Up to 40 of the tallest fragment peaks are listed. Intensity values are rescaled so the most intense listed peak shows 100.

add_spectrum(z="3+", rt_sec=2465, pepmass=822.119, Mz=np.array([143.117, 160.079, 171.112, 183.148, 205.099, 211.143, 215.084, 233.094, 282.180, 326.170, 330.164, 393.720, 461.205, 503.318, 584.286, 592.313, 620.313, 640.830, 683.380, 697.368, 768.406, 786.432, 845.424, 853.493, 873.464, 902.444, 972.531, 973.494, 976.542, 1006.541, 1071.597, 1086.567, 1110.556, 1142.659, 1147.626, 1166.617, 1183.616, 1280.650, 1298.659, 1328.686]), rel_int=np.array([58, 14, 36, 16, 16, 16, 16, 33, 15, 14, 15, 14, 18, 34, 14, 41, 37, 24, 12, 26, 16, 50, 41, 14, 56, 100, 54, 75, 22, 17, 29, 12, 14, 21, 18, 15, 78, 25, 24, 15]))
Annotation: 503.318 y5, 786.432 y8, 393.720 y8(2+), 873.464 y9, 972.531 y10, 1071.597 y11, 976.542 y19(2+), 1147.626 y23(2+), 171.112 b2, 853.493 b9, 1166.617 b12, 1280.650 b13, 640.830 b13(2+), 697.368 b14(2+), 143.117 a2
Rank 1: AVGDGLAIRPTDNIVVSPADGTVVK
Match confidence: 0.90
Alternative assignments: none found
PTMs: none; Elemental formula: C107H182N30O36; Calculated monoisotopic mass: 2463.3333 Da; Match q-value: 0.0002; Neutral mass: 2463.335 Da; Order not fixed by the main ion series: A1-V2, G3-L6, A7-R9, P10-D12, P18-D20, G21-K25
Probable co-eluting peptide: MTIDPLAGPQPYQGR [z=2] - 233.094 b2, 461.205 b4, 620.313 y5, 845.424 y7, 902.444 y8, 1086.567 y10, 1183.616 y11

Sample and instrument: enzyme=trypsin. Instrument for these spectra: Q Exactive HF.